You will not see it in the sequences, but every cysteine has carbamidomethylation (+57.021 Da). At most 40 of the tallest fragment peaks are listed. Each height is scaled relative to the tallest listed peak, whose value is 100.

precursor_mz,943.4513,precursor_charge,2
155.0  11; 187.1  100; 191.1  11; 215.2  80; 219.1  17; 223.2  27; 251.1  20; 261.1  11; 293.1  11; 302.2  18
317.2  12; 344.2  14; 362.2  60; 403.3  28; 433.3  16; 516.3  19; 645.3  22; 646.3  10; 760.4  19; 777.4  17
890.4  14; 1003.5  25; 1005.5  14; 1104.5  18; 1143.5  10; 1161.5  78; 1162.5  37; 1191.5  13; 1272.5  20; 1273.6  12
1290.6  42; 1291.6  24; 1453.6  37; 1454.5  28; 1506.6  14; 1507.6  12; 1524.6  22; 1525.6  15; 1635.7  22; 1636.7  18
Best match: TLFAYEGTNEDELTFK[Label:13C(6)15N(2)] - 99%
Molecular formula: C79[13C]6H124N16[15N]2O30 | Theoretical neutral mass: 1884.8873 Da | Mass error: +0.4 ppm | From protein: CD2-associated protein (CD2AP, Q9Y5K6) | Position in protein: 276-291 | Observed mass: 1884.888 Da | Order not shown by the fragments: T1-L2, N9-E10
Explained peaks: y1 (155.0); y2 (302.2); y3 (403.3); y4 (516.3); y5 (645.3); y6 (760.4); y8 (1003.5); y9 (1104.5); y10 (1161.5); y11 (1290.6); y12 (1453.6); y13 (1524.6); b2 (215.2); b3 (362.2); b4 (433.3); y10-H2O (1143.5); y11-H2O (1272.5); y13-H2O (1506.6); b3-H2O (344.2); a2 (187.1); y5 isotope (646.3); y10 isotope (1162.5); y11 isotope (1291.6); y12 isotope (1454.5); y13 isotope (1525.6)

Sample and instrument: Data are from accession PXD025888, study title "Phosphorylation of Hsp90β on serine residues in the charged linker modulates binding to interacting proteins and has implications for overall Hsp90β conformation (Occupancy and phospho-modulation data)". Source organism: Homo sapiens. Instrument: Orbitrap Fusion. Fragment tolerance: 0.5 m/z.